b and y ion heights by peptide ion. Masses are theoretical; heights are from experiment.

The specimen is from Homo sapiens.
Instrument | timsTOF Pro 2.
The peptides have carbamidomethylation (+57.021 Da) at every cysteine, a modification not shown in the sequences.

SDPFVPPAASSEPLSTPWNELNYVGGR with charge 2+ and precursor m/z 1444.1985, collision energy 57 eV
289.162  100 (y3), 447.187  88 (b4), 546.256  41 (b5), 665.337  50 (y6), 778.421  61 (y7), 811.398  47 (b8)
882.436  42 (b9), 1021.506  44 (y9), 1185.542  49 (b12), 1304.638  38 (y11)

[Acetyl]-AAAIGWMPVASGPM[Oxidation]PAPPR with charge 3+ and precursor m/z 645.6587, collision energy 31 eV
272.172  31 (y2), 440.262  18 (y4), 537.314  100 (y5), 596.811  26 (y12^2+), 743.354  36 (b7), 781.403  31 (y7)
925.456  25 (y9)

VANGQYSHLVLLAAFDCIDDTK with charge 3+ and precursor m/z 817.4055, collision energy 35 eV
285.156  42 (b3), 429.199  61 (b8^2+), 470.236  45 (b5), 478.214  12 (y4), 485.741  49 (b9^2+), 535.275  58 (b10^2+)
542.734  20 (y9^2+), 591.298  44 (y5), 591.817  98 (b11^2+), 634.795  62 (y11^2+), 648.359  77 (b12^2+), 683.878  32 (b13^2+)
719.396  50 (b14^2+), 751.329  87 (y6), 865.943  60 (y15^2+), 866.356  100 (y7), 909.459  84 (y16^2+), 970.474  37 (b9)
1013.424  50 (y8), 1055.020  83 (y18^2+), 1069.542  97 (b10), 1084.462  54 (y9), 1140.552  31 (y20^2+), 1155.499  49 (y10)
1182.627  28 (b11), 1268.583  34 (y11), 1381.667  27 (y12), 1437.785  19 (b14)

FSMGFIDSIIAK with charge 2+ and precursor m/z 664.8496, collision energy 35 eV
235.108  32 (b2), 331.234  50 (y3), 423.170  40 (b4), 444.318  24 (y4), 531.350  61 (y5), 570.238  19 (b5)
646.377  54 (y6), 683.322  23 (b6), 759.461  94 (y7), 798.349  37 (b7), 885.381  12 (b8), 906.529  33 (y8)
963.551  100 (y9), 998.465  28 (b9), 1094.591  70 (y10), 1181.623  75 (y11)

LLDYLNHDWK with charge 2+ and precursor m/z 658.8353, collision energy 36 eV
227.175  62 (b2), 333.192  33 (y2), 342.202  56 (b3), 448.219  81 (y3), 505.266  55 (b4), 585.278  100 (y4)
618.350  65 (b5), 699.321  83 (y5), 732.393  37 (b6), 812.405  95 (y6), 869.452  25 (b7), 975.468  58 (y7)
984.479  41 (b8), 1090.495  94 (y8), 1203.579  35 (y9)

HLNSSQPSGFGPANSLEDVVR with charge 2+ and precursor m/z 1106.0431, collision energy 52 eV
373.256  56 (y3), 452.225  51 (b4), 488.283  100 (y4), 539.257  59 (b5), 617.325  75 (y5), 667.316  81 (b6)
730.409  54 (y6), 764.369  32 (b7), 908.422  68 (b9), 1002.521  52 (y9), 1099.574  41 (y10), 1112.512  77 (b11)
1156.596  59 (y11), 1360.686  47 (y13), 1544.770  58 (y15)

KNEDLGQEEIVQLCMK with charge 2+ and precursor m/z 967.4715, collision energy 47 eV
438.184  75 (y3), 487.215  78 (b4), 551.268  78 (y4), 600.299  77 (b5), 679.327  34 (y5), 778.395  100 (y6)
785.379  96 (b7), 914.421  50 (b8), 1255.616  34 (b11)

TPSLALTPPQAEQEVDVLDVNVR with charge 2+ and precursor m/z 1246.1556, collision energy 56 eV
286.140  69 (b3), 388.230  100 (y3), 399.224  74 (b4), 470.261  80 (b5), 583.345  67 (b6), 684.393  100 (b7)
715.410  96 (y6), 1028.573  34 (y9)

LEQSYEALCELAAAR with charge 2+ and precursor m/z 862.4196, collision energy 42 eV
317.193  67 (y3), 371.193  85 (b3), 388.230  94 (y4), 458.225  100 (b4), 621.288  73 (b5), 790.388  86 (y7)
821.368  80 (b7), 903.472  66 (y8), 974.509  55 (y9), 1103.551  70 (y10), 1223.525  67 (b10), 1266.615  65 (y11)
1353.647  32 (y12)